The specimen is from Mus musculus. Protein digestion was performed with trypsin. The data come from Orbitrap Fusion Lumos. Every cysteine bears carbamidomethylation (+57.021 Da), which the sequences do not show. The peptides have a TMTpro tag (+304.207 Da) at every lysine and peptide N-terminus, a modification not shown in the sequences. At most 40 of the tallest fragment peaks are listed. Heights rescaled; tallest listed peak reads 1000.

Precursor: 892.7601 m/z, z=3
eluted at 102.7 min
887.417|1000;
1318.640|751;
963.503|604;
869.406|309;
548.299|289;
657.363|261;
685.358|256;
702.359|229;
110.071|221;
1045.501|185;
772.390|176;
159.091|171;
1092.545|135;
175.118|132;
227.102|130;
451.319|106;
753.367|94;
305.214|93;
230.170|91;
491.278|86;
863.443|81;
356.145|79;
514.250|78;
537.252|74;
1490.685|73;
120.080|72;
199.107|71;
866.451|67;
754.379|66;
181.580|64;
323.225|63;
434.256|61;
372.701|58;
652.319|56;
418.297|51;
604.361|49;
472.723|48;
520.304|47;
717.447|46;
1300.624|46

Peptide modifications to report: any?
Negative.

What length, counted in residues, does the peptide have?
Residue count: 21.

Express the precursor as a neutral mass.
2675.258 Da, which is the difference m/z − 1.00728 multiplied by 3.

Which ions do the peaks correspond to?
175.118 [y1] | 652.319 [y5] | 753.367 [y6] | 866.451 [y7] | 963.503 [y8] | 1092.545 [y9] | 1318.640 [y11] | 1490.685 [y13] | 434.256 [b1] | 491.278 [b2] | 548.299 [b3] | 685.358 [b4] | 772.390 [b5] | 887.417 [b6] | 537.252 [b7++] | 1300.624 [y11-H2O] | 754.379 [b5-H2O] | 869.406 [b6-H2O] | 520.304 [a3] | 657.363 [a4] | 199.107 [PE-CO internal] | 227.102 [PE internal] | 356.145 [PEE internal] | 110.071 [immonium H] | 120.080 [immonium F] | 159.091 [immonium W] | 305.214 [whole tag]

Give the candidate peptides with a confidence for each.
EGGHSDWLGDPEEPLTGFSWR
ID confidence: 99%

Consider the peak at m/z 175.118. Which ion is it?
m/z 175.118 is due to y1, that is, the last residue (R), charge 1+.

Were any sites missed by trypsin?
Missed cleavages: none.